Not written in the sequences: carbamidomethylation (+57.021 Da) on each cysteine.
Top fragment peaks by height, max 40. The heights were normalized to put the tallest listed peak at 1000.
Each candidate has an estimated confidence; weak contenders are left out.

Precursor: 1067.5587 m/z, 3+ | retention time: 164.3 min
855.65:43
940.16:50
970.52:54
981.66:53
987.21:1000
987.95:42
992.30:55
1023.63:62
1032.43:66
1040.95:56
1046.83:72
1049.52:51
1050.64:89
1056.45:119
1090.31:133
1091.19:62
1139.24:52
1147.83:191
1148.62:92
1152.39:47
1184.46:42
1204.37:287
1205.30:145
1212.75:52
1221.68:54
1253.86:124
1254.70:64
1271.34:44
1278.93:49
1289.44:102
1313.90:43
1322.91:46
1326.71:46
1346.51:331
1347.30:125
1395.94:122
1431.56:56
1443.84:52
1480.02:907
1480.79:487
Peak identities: 855.65 (y9), 940.16 (y17++), 970.52 (y10), 987.21 (y28+++), 1090.31 (y20++), 1147.83 (y21++), 1204.37 (y22++), 1253.86 (y23++), 1289.44 (y24++), 1346.51 (y25++), 1395.94 (y26++), 1443.84 (b27++), 1480.02 (y28++)
What it could be:
1. NQPAVNAVIDGNEIVYRDYVDISVAVAAPK, 0.90
PTMs: none
Theoretical neutral mass: 3199.6513 Da
Error: +0.9 ppm
Bond coverage: 12 of 29
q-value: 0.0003
Neutral mass: 3199.654 Da
Residues whose order the peaks leave open: N1-Q2, P3-A4, G11-E13, I14-V20, I22-A27, A28-K30

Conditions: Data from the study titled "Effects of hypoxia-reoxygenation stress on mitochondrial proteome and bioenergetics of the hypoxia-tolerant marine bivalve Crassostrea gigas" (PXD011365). Species of origin: Magallana gigas. The digesting enzyme was trypsin. Spectra were acquired by CID fragmentation. Fragment tolerance: 0.5 m/z.